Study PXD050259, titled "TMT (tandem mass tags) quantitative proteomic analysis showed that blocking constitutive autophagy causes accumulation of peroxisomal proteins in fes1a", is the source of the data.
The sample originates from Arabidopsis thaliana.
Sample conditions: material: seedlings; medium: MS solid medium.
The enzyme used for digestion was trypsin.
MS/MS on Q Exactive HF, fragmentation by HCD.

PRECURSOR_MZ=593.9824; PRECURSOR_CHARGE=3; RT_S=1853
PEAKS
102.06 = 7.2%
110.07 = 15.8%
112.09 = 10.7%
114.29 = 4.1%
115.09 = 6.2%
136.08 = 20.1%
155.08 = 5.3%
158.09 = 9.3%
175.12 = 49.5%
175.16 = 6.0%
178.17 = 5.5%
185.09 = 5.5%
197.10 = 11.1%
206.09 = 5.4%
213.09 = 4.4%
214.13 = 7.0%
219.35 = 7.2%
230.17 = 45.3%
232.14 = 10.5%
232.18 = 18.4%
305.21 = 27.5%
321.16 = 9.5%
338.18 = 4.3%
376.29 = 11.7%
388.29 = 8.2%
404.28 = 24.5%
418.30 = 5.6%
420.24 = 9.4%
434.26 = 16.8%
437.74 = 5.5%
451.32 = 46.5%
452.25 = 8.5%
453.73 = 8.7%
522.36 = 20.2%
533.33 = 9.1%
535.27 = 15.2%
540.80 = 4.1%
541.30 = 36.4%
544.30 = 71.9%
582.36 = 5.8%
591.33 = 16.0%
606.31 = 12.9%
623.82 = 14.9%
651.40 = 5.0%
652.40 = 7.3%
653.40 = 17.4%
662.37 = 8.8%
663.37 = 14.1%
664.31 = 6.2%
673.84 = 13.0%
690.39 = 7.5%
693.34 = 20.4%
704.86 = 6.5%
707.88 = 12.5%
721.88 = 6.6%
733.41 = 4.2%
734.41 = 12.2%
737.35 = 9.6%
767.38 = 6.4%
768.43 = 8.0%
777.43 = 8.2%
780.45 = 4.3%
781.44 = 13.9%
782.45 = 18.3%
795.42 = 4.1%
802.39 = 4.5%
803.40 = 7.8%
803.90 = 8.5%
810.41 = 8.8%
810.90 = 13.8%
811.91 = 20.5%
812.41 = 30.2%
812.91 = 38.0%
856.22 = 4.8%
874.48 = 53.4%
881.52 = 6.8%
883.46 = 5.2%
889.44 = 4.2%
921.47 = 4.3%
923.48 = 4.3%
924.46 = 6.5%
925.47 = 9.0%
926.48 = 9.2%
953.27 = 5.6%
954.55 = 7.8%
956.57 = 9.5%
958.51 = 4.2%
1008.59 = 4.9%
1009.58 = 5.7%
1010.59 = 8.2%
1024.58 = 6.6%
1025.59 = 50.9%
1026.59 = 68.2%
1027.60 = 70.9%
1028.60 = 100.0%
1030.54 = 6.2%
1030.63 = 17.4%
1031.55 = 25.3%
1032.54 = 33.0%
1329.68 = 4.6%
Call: (+304.21)-EGSDGRPSVGPVYR (prob. 0.99)
PTMs: a TMTpro tag on the N-terminus; Calculated mass: 1778.9236 Da; Precursor mass error: +1.0 ppm; Share of listed intensity explained: 25%
Explained peaks: 544.30 [y10(2+)], 874.48 [y8], 175.12 [y1], 305.21 [cleaved tag], 693.34 [b4], 136.08 [Imm-Y], 434.26 [b1], 591.33 [y5], 623.82 [b10(2+)], 673.84 [y13(2+)], 112.09 [Imm-R-17], 321.16 [y2-17], 158.09 [y1-17], 453.73 [b6(2+)], 777.43 [y7], 690.39 [y6], 102.06 [Imm-E], 721.88 [b12(2+)], 437.74 [y8(2+)], 338.18 [y2], 889.44 [b6-17]